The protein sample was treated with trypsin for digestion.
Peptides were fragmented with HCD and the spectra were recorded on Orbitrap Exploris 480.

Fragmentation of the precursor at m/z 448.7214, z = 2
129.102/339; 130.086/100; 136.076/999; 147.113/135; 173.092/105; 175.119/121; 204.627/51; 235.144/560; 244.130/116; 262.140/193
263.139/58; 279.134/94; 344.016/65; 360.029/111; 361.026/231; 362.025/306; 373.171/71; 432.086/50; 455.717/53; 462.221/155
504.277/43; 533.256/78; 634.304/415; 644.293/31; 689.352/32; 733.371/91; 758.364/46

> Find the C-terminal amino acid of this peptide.
K = lysine.

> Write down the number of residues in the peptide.
8 residues.

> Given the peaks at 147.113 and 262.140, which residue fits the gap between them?
The distance between the peaks is 115.027, which fits the residue mass of aspartate (D), 115.027.

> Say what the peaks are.
y1+ +K 147.113
y2+ +D 262.140
y4+ +AE 462.221
y5+ +A 533.256
y6+ +T 634.304
y7+ +V 733.371
b2+ +YV 263.139
y1-H2O+ 129.102
y1-NH3+ 130.086
y2-H2O+ 244.130
y3-H2O+ 373.171
a2+ 235.144
int. TA 173.092
imm(Y) 136.076

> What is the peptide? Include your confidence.
YVTAAEDK
Assignment confidence: very strong
Other contenders: nothing close

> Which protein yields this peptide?
F-box DNA helicase 1 (FBH1, Q8NFZ0), residues 824 to 831.